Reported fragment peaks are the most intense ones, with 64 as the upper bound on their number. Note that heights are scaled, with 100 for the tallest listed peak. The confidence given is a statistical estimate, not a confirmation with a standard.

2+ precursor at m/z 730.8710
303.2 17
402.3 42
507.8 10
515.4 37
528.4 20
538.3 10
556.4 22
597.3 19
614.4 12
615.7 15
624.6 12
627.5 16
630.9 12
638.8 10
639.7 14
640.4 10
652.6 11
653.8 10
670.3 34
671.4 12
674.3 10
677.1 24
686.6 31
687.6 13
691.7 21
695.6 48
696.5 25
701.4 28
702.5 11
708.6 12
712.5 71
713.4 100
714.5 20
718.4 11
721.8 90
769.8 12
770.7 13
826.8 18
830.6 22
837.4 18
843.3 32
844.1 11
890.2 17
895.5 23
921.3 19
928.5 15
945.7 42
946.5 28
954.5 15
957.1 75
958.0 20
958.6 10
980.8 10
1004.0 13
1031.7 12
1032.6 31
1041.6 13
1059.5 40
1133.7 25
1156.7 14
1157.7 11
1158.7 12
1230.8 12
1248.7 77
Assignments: y(2) +QR (303.2); y(3) +V (402.3); y(4) +I (515.4); y(5) +W (701.4); y(6) +E (830.6); y(7) +D (945.7); y(8) +S (1032.6); y(9) +T (1133.7); y(10) +D (1248.7); b(9) (1059.5); b(10) +V (1158.7); b(9)-H2O (1041.6); b(8)-H2O or y(7)-NH3 (928.5); prec-H2O²⁺ (721.8); y(5) M+1 (702.5)
Best match: IVDTSDEWIVQR (high)
Molecular formula: C64H101N17O22
Matched intensity: 33%
Backbone bonds with an ion: 9 of 11
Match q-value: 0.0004
Protein: Beta-ketoacyl-[acyl-carrier-protein] synthase III 2 (fabHB, O07600)
Observed mass: 1459.727 Da
Order taken from the database: I1-V2, Q11-R12

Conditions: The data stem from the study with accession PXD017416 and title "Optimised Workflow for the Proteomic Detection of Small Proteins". The specimen is from Bacillus subtilis subsp. subtilis str. 168. Sample conditions: strain: 168 trp+; material: cells; extract: trypsin digest; method: LTQ Orbitrap Elite, CID. Protease for the digest: trypsin. Fragmentation was done with CID. Fragment masses are of low resolution, good to about 0.5 m/z.